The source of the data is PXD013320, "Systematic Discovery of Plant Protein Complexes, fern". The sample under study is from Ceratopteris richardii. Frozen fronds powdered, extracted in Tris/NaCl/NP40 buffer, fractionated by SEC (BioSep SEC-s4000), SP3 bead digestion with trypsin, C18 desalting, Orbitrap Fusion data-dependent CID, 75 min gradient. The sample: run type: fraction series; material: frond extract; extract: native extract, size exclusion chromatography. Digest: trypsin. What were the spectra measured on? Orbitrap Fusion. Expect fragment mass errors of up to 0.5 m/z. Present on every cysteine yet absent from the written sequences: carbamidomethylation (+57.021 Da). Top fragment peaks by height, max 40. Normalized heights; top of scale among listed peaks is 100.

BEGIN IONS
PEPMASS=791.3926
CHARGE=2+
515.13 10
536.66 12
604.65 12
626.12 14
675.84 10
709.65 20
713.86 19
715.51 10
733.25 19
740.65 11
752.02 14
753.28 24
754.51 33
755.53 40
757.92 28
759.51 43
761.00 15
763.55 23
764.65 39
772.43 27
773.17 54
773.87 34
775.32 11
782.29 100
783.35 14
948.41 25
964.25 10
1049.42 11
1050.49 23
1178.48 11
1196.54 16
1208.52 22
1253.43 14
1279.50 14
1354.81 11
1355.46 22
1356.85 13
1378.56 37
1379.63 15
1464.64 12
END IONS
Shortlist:
  KVTGFTNSEEDAVGK - firm, 99%
Modified residues: none
Calculated monoisotopic mass: 1580.7682 Da
Precursor error: +1.5 ppm
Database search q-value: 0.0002
Protein: DJ-1/PfpI domain-containing protein (KP509_30G059300, A0A8T2R520)
Location: 157-171
Observed mass: 1580.771 Da
Ion assignments:
782.29,parent-H2O(2+)
948.41,y9
1049.42,y10
1178.48,y11-H2O
1196.54,y11
1208.52,b11
1253.43,y12
1279.50,b12
1378.56,b13
1379.63,b13 iso1